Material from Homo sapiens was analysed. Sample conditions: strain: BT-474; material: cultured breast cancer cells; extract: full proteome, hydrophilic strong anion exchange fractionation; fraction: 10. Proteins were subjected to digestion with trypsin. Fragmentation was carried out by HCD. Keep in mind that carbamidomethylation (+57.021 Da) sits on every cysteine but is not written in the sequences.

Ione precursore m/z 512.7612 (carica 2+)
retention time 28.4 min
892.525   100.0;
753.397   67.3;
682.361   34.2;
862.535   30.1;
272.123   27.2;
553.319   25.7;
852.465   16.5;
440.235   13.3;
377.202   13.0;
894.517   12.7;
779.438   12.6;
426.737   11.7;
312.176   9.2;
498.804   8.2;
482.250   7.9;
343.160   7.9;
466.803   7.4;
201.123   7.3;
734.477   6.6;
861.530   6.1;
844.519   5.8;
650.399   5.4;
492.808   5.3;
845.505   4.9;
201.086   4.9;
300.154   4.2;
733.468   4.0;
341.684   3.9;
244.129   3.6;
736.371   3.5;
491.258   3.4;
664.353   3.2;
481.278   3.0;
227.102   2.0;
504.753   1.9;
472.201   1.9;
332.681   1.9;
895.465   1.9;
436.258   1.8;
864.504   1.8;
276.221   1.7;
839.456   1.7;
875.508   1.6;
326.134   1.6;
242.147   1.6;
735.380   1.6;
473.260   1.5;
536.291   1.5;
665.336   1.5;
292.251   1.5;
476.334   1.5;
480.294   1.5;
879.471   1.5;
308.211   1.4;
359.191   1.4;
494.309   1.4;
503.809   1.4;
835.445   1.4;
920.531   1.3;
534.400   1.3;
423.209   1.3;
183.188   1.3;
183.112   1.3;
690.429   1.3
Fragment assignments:
312.176 → y2 +HR
440.235 → y3 +Q
553.319 → y4 +L
682.361 → y5 +E
341.684 → y5²⁺
753.397 → y6 +A
377.202 → y6²⁺
852.465 → y7 +V
426.737 → y7²⁺
272.123 → b2 +[+43.0058]-EV
343.160 → b3 +A
472.201 → b4 +E
423.209 → y3-NH3
536.291 → y4-NH3
664.353 → y5-H2O
665.336 → y5-NH3
332.681 → y5-H2O²⁺
735.380 → y6-H2O
736.371 → y6-NH3
835.445 → y7-NH3
244.129 → a2
201.086 → internal AE
242.147 → internal LQ
300.154 → internal VAE
Peptide: [+43.0058]-EVAELQHR
Confidence: very strong, 99%
Modified residues: carbamylation on the N-terminus
Chemical formula: C42H69N15O15
Precursor error: -1.9 ppm
Explained intensity: 50%
Bonds covered: 6 of 7
From protein: Protein Hook homolog 2 (HOOK2, Q96ED9)
Species: Homo sapiens